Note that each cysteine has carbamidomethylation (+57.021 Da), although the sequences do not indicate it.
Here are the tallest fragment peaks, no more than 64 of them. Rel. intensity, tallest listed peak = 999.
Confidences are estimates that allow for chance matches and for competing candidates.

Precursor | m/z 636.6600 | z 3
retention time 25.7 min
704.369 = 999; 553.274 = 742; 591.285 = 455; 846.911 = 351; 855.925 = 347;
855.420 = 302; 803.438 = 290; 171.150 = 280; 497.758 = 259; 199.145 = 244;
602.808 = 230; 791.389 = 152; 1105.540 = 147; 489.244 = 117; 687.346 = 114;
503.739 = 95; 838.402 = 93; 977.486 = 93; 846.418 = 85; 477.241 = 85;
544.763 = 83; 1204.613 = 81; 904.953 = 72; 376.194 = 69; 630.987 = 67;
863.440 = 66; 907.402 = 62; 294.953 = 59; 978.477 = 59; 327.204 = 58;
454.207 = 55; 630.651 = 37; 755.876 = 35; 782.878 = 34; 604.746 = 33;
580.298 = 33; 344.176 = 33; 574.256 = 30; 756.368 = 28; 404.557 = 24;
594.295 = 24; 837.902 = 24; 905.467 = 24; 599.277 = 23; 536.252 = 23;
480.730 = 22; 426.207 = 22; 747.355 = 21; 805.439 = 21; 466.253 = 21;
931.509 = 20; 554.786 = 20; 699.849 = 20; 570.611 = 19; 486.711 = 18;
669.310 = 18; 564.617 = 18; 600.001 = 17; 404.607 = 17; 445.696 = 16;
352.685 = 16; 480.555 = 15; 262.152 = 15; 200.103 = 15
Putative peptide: VVQAAHEQNQVLNTNSR [99%]
PTMs: none; Molecular formula: C78H130N28O28; Explained intensity: 84%; Bond coverage: 12 of 16; Protein: 5-phosphohydroxy-L-lysine phospho-lyase (PHYKPL, Q8IUZ5); Order taken from the database: A5-Q8, S16-R17
Peak identities: 704.369 [y6], 553.274 [b10²⁺], 591.285 [y5], 846.911 [y15-NH3²⁺], 855.925 [y15²⁺ M+1], 855.420 [y15²⁺], 803.438 [y7], 171.150 [a2], 199.145 [b2], 602.808 [b11²⁺], 791.389 [y14²⁺], 1105.540 [b10], 489.244 [b9²⁺], 687.346 [y6-NH3], 977.486 [b9], 846.418 [b8-NH3], 477.241 [y4], 544.763 [b10-NH3²⁺], 1204.613 [b11], 904.953 [y16²⁺], 376.194 [y3], 630.987 [precursor-NH3³⁺], 863.440 [b8], 327.204 [b3], 630.651 [precursor-H2O³⁺], 755.876 [y13²⁺], 782.878 [y14-NH3²⁺], 344.176 [y6-NH3²⁺], 574.256 [y5-NH3], 594.295 [b11-NH3²⁺], 480.730 [b9-NH3²⁺], 747.355 [y13-NH3²⁺], 466.253 [y8²⁺], 931.509 [y8], 352.685 [y6²⁺], 262.152 [y2], 200.103 [int(QA)]

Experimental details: The origin of the sample is Homo sapiens. Spectra were acquired by HCD fragmentation.